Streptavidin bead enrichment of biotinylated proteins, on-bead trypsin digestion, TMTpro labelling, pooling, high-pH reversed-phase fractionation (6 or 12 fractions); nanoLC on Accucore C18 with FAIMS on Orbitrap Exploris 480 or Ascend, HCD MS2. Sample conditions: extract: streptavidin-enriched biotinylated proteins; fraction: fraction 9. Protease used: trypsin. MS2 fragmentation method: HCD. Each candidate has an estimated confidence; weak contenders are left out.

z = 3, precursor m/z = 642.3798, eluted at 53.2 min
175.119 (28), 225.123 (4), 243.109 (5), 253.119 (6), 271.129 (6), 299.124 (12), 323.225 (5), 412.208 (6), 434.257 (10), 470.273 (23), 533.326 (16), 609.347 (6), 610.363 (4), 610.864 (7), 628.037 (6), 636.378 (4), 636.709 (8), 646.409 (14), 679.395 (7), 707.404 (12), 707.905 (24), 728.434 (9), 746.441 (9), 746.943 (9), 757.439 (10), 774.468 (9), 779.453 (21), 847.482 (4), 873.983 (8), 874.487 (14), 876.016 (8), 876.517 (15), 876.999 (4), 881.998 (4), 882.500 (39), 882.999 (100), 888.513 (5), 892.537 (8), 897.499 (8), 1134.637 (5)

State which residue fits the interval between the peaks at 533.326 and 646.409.
gap=113.083; residue=leucine or isoleucine (L/I); residue mass=113.084

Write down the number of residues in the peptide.
Its length is 14 residues.

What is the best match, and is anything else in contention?
[TMTpro]-EVLQNQLGIRPPTR
Chance of being right: 99%

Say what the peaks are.
- y1+, 175.119
- b1+, 434.257
- y4+, 470.273
- b2+, 533.326
- y5-NH3+, 609.347
- p-H2O+++, 636.378
- p-NH3+++, 636.709
- b3+, 646.409
- b10++, 728.434
- y13++, 746.441
- y13++ 13C, 746.943
- b4-NH3+, 757.439
- b4+, 774.468
- y7-NH3+, 779.453
- b13++, 876.016
- b13++ 13C, 876.517
- b5+, 888.513
- y8-NH3+, 892.537
- y10-NH3+, 1134.637

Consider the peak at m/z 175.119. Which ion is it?
m/z 175.119 represents y1+, namely the last residue (R), charge 1+.

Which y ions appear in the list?
y1, y4 and y13.

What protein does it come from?
E3 ubiquitin-protein ligase HUWE1 (Huwe1, Q7TMY8), residues 2983 to 2996.